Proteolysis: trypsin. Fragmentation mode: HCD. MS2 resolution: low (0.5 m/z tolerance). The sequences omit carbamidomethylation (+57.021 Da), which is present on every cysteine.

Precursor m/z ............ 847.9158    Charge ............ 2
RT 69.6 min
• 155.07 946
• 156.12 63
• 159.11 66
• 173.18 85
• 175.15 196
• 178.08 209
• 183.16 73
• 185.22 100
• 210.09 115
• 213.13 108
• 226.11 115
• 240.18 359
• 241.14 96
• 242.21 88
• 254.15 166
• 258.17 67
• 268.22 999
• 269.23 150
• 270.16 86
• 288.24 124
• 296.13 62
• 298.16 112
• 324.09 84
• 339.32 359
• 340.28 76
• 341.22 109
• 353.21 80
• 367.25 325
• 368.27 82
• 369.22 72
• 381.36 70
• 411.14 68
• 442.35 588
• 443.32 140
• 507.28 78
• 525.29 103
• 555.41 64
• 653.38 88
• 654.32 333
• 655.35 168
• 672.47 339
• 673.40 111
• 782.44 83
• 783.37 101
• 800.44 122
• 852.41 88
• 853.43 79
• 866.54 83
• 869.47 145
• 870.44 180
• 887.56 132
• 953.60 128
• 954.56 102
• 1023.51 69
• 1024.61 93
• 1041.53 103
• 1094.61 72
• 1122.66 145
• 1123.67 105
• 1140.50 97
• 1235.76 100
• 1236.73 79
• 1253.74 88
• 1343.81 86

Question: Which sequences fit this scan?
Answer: QPDSNEESPGVIPGIVG
Chance of being right: 99%

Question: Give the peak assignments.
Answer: {"175.15": "y2+", "288.24": "y3+", "442.35": "y5+", "555.41": "y6+", "1024.61": "y11+", "226.11": "b2+", "341.22": "b3+", "800.44": "b7+", "1041.53": "b10+", "1140.50": "b11+", "1253.74": "b12+", "324.09": "b3-NH3+", "411.14": "b4-NH3+", "525.29": "b5-NH3+", "653.38": "b6-H2O+", "782.44": "b7-H2O+", "783.37": "b7-NH3+", "870.44": "b8-NH3+", "1023.51": "b10-H2O+", "654.32": "b6-NH3+ or y7+", "443.32": "y5+ M+1"}